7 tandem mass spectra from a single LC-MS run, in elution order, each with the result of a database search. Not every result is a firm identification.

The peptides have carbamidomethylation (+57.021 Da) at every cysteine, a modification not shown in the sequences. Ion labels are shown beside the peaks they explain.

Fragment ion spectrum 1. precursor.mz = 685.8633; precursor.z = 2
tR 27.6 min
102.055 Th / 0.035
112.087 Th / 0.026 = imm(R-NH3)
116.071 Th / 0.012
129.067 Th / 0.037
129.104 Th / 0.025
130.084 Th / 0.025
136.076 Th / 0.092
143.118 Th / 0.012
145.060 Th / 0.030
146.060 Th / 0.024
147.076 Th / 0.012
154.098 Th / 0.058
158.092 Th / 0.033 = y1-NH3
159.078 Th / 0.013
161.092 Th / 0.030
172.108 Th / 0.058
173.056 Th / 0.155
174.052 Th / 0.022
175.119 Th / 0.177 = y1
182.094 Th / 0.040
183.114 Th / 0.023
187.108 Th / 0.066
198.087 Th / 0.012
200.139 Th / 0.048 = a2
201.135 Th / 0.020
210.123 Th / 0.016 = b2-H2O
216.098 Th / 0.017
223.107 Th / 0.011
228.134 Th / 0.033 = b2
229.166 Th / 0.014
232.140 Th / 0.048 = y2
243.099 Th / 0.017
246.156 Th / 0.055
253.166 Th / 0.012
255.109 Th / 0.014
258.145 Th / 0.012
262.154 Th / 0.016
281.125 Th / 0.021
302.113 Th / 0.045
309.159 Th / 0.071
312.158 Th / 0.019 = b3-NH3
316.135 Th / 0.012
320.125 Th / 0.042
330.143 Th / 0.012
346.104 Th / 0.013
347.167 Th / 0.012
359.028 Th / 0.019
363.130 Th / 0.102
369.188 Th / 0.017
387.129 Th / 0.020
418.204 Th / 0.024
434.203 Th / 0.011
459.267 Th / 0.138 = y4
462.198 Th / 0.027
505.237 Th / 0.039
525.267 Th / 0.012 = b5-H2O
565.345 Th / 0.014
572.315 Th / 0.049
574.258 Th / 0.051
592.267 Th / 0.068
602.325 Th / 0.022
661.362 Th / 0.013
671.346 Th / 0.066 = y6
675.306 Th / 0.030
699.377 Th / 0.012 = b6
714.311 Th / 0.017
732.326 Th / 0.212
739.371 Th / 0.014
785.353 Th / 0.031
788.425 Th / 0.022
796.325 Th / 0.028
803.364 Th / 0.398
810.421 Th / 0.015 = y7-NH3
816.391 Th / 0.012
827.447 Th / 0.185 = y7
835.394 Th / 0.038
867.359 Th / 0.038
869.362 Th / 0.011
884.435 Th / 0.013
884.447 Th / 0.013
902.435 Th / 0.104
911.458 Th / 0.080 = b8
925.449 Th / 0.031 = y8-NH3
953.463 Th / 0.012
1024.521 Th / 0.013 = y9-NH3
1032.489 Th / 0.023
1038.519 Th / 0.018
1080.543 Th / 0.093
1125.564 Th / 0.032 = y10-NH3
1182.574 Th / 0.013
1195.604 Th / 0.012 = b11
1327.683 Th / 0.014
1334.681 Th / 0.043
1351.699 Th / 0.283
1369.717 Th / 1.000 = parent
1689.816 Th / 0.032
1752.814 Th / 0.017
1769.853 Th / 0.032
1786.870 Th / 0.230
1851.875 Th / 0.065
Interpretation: QVTVDRPDVQGR as its M+1 isotope [99%]

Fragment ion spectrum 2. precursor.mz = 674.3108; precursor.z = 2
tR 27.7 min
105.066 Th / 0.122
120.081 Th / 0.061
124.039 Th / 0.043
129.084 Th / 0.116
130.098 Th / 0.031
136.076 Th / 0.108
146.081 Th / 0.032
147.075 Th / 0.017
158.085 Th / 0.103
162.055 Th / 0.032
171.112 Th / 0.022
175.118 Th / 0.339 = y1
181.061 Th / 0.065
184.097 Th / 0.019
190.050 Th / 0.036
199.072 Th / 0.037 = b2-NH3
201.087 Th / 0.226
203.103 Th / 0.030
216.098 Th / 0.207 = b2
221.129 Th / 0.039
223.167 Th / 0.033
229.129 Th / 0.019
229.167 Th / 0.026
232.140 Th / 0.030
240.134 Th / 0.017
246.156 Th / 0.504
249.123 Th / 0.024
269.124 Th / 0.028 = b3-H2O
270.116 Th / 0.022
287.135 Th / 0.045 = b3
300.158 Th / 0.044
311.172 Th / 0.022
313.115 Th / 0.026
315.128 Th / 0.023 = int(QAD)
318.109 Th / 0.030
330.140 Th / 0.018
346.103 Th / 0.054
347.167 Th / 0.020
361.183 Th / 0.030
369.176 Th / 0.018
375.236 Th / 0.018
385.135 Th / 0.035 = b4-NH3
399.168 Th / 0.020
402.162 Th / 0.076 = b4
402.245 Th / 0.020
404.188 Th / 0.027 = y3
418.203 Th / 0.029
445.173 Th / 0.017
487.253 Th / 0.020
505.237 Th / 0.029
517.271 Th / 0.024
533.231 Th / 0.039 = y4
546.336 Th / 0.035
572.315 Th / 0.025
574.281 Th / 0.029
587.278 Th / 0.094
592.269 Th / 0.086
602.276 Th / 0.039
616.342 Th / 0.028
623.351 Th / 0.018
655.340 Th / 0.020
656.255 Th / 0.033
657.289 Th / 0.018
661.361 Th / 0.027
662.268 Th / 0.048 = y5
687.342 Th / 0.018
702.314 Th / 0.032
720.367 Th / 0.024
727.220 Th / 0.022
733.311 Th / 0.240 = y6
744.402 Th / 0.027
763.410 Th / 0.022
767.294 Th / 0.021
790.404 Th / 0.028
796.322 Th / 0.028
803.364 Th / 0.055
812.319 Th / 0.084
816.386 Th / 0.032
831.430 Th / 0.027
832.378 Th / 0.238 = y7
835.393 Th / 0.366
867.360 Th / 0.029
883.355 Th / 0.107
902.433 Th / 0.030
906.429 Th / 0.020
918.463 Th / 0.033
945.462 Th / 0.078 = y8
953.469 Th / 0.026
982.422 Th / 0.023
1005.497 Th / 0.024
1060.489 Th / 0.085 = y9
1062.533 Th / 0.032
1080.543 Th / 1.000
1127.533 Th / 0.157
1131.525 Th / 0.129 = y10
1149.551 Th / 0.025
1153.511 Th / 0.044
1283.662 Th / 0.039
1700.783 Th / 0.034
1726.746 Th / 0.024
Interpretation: SQADIVAEENDR as its M+1 isotope [90%]

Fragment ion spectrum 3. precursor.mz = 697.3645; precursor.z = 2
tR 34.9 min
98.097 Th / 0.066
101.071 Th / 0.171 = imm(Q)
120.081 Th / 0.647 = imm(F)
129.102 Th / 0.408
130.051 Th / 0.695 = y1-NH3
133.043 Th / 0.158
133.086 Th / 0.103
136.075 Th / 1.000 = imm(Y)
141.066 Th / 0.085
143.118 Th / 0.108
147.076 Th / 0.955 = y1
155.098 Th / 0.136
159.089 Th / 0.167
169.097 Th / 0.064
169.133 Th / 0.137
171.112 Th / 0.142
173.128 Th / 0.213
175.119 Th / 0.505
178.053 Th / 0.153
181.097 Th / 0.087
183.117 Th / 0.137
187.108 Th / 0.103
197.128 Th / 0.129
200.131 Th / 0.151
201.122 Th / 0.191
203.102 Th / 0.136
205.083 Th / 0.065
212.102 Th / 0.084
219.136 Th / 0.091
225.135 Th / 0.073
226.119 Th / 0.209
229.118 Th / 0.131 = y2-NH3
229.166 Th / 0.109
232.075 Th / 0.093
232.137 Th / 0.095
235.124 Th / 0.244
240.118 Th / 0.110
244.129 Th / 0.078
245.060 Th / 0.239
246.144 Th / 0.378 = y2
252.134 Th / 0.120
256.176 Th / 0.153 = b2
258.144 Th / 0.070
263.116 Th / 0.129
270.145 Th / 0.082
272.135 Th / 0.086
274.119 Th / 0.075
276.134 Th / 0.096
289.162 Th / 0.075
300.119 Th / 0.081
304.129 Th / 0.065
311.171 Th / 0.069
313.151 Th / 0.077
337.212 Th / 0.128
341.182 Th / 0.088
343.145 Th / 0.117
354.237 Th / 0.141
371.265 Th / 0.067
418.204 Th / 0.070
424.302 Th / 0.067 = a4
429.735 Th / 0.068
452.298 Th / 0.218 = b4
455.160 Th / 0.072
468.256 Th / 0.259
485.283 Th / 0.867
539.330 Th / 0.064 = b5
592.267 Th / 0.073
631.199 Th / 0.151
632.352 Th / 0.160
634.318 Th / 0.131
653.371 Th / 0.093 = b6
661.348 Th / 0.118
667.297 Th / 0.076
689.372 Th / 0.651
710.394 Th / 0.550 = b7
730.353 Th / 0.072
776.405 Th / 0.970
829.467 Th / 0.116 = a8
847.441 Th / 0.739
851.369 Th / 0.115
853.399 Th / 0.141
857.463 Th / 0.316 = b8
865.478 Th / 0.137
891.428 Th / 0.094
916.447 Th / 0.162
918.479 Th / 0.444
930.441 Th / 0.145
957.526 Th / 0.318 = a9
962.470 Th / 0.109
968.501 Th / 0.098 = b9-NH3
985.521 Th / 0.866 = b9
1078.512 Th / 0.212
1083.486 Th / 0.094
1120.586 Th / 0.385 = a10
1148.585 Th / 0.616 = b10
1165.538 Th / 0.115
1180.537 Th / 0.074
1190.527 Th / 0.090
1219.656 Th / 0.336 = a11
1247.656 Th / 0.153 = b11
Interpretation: RVPVSNGFQYVQ [99%]

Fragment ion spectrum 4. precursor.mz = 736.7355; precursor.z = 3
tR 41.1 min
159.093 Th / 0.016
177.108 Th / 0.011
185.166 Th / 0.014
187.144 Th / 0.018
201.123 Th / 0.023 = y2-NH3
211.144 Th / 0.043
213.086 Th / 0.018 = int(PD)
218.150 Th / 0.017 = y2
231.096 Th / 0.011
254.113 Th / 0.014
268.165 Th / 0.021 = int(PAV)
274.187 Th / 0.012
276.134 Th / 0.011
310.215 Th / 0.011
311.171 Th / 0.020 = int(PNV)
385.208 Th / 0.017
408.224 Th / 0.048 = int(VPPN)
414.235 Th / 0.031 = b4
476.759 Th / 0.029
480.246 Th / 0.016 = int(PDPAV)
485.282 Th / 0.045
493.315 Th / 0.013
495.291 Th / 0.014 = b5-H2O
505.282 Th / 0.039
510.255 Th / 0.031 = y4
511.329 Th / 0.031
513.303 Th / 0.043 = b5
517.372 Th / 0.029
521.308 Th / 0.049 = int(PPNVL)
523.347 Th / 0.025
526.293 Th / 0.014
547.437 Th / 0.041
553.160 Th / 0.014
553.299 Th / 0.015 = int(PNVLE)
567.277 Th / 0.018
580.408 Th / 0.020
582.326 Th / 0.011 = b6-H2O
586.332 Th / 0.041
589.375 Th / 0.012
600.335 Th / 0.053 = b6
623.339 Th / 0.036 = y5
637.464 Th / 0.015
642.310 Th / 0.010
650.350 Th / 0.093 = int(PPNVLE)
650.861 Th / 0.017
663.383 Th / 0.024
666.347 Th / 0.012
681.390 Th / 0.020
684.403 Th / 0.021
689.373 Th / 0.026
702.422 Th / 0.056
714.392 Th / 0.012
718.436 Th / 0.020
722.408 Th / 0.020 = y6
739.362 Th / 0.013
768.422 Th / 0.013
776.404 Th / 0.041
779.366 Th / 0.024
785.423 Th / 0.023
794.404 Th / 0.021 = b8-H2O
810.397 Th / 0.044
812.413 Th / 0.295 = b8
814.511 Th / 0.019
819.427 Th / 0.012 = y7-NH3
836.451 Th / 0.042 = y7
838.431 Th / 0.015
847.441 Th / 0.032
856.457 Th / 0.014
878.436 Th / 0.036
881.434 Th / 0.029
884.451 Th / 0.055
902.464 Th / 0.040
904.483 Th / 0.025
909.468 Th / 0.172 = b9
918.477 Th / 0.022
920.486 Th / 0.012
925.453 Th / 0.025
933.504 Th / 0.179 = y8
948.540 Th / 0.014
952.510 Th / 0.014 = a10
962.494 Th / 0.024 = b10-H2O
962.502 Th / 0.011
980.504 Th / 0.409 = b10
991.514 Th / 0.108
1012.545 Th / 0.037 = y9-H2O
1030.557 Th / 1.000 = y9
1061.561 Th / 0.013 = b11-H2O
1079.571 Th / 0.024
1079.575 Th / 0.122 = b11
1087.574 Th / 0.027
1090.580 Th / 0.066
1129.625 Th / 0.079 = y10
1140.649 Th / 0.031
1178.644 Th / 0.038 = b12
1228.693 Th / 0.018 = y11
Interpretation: VADKVSPDPAVVPPNVLEYAK [99%]

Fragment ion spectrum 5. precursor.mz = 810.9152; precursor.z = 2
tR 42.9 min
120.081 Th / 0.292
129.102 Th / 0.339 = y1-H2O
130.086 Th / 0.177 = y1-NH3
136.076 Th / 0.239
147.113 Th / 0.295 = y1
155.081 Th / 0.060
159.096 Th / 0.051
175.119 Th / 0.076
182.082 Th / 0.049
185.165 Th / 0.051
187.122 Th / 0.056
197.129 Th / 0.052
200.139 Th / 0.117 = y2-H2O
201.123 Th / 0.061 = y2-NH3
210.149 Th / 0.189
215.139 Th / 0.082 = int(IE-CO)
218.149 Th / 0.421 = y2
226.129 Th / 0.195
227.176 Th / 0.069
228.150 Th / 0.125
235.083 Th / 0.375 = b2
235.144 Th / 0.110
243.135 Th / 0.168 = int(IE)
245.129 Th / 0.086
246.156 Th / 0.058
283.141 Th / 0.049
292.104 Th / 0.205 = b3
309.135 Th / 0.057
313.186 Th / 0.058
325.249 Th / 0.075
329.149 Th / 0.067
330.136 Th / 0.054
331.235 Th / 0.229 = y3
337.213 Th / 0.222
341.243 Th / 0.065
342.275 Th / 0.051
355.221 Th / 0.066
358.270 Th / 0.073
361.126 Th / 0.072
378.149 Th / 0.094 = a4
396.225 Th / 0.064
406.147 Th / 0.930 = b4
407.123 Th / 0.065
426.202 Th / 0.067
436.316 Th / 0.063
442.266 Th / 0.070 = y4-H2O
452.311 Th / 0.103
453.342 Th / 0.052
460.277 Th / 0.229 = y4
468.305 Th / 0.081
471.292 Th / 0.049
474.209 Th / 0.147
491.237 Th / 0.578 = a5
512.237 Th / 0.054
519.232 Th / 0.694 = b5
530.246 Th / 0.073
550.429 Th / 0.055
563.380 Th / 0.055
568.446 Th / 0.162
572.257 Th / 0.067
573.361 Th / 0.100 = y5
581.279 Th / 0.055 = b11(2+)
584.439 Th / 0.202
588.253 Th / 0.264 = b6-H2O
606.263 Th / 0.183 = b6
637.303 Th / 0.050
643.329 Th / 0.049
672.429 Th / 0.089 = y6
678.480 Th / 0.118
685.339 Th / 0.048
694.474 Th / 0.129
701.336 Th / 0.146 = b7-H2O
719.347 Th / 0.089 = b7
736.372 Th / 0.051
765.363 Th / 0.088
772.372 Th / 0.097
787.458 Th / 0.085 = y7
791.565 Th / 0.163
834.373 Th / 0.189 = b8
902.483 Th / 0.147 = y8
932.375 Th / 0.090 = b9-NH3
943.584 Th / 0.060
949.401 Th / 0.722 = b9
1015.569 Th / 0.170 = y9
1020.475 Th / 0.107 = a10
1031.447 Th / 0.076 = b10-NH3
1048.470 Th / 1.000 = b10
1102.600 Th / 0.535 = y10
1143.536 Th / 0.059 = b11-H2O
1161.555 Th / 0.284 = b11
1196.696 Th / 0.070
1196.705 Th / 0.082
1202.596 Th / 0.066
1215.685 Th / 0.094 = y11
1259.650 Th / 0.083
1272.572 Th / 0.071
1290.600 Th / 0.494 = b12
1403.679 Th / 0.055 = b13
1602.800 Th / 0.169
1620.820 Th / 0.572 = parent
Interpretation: HN[-17.0265]GNISLDDVIEIAK [70%] or something unlisted [30%]

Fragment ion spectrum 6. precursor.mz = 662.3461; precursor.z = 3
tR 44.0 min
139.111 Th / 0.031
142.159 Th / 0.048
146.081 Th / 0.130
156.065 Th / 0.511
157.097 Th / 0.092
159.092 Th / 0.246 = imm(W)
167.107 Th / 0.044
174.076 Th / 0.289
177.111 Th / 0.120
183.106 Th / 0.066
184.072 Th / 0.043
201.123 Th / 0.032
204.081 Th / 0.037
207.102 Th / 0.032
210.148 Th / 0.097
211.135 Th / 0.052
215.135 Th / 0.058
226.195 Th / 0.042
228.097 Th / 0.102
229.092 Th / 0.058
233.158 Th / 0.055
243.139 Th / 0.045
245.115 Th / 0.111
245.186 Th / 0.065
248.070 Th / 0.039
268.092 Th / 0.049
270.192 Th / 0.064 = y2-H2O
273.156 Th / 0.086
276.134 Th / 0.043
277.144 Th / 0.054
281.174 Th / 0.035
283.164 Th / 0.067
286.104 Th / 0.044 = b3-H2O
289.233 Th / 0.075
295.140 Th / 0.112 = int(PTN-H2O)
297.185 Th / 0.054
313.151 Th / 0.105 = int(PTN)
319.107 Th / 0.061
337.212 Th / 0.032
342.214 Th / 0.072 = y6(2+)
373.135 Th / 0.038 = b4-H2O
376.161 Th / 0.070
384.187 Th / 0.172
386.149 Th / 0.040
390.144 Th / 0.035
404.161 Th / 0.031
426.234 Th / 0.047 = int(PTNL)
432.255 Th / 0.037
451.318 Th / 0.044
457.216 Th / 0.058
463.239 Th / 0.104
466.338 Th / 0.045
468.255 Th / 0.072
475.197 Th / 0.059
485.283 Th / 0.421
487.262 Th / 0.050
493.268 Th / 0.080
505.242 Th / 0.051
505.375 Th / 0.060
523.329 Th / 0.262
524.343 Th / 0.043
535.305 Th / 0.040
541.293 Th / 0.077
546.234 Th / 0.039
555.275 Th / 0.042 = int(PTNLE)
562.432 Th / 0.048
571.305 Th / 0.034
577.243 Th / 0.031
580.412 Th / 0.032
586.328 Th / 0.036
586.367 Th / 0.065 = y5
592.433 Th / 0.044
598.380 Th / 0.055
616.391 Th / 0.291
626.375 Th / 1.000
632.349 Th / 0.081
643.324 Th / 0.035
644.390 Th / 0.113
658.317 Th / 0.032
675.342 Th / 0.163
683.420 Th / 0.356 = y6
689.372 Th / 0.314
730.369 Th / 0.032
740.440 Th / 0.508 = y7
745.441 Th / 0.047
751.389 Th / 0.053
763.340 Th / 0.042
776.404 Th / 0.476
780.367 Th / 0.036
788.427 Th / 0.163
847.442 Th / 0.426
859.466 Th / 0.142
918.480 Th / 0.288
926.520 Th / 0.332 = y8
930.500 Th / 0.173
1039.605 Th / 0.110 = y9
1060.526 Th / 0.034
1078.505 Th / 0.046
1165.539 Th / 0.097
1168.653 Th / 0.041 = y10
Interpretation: DSTSPTNLEIWGPGQLLR as its M+1 isotope [90%]

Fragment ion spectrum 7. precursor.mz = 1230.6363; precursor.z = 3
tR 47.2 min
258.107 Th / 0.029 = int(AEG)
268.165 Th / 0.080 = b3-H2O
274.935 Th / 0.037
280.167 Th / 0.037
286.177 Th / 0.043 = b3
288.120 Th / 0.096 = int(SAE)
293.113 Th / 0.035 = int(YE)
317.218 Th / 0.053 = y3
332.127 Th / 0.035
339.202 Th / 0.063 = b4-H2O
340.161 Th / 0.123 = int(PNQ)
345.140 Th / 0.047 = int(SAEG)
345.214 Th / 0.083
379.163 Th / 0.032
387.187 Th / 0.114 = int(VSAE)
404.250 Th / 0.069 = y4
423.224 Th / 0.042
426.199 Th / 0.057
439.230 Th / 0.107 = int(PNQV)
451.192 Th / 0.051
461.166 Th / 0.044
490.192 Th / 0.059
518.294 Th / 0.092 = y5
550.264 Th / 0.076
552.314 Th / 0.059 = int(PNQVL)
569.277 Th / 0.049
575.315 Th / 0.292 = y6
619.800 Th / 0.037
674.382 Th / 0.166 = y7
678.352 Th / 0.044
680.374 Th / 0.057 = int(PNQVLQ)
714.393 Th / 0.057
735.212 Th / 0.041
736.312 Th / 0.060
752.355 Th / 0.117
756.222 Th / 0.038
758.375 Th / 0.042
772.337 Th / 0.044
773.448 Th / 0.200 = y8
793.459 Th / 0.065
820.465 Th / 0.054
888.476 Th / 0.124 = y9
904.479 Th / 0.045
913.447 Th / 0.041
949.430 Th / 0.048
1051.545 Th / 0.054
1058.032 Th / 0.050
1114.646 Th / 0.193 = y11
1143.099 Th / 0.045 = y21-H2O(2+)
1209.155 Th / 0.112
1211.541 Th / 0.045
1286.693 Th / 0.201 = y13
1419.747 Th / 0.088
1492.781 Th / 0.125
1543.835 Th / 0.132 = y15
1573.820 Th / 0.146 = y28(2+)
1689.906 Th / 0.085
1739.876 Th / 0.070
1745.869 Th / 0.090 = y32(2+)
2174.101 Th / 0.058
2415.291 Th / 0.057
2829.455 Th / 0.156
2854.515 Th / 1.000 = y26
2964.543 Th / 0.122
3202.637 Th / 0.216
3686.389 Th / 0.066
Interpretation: VVSAEGYEPNQVLQLEEIFKEGDLIDVVGNSIGK as its M+1 isotope [90%]

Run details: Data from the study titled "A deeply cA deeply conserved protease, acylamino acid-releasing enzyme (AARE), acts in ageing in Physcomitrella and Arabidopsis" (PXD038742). Protonema extracts; anti-GFP (GFP-Trap) immunoprecipitation of Citrine-tagged AARE; SDS-PAGE band excision or on-bead trypsin digestion, C18 StageTips; nanoLC-MS/MS on Orbitrap Q Exactive Plus; Mascot and MaxQuant label-free quantification. Protease: trypsin.